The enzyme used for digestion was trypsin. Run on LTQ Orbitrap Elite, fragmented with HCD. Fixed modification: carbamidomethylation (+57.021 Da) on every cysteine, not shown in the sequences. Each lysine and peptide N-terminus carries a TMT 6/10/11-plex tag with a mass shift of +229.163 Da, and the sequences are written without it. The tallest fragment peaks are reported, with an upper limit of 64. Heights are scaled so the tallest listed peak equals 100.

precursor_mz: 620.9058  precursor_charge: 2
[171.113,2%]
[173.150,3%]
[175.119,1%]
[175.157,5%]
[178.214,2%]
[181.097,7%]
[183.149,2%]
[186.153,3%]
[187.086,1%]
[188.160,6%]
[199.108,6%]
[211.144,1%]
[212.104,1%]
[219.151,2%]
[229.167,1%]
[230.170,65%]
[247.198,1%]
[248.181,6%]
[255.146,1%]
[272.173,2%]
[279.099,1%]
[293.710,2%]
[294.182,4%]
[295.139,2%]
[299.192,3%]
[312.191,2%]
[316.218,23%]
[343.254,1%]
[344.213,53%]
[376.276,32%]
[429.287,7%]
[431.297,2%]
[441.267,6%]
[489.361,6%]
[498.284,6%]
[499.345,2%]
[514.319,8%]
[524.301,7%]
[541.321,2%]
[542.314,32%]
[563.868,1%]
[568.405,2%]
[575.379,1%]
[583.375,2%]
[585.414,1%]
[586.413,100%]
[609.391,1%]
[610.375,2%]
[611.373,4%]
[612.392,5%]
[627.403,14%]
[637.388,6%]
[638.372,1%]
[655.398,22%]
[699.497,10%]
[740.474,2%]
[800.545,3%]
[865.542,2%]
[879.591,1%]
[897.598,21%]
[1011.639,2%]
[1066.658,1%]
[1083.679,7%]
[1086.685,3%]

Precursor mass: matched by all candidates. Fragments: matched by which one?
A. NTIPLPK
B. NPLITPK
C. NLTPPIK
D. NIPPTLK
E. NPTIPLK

Candidate E. The counts of b and y ions that match are 6 for A, 6 for B, 7 for C, 5 for D and 11 for E.

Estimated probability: 99%
Labelled peaks:
586.413  y3+
230.170  cleaved tag
344.213  b1+
542.314  b3+
376.276  y1+
316.218  a1+
655.398  b4+
897.598  y6+
627.403  a4+
699.497  y4+
514.319  a3+
181.097  int. PT-H2O
524.301  b3-H2O+
199.108  int. PT
637.388  b4-H2O+
489.361  y2+
441.267  b2+
612.392  parent-NH3++
294.182  int. PTI-H2O
800.545  y5+
171.113  int. PT-CO
568.405  y3-H2O+
183.149  int. IP-CO
312.191  int. PTI
865.542  b6+
879.591  y6-H2O+
638.372  b4-NH3+
211.144  int. IP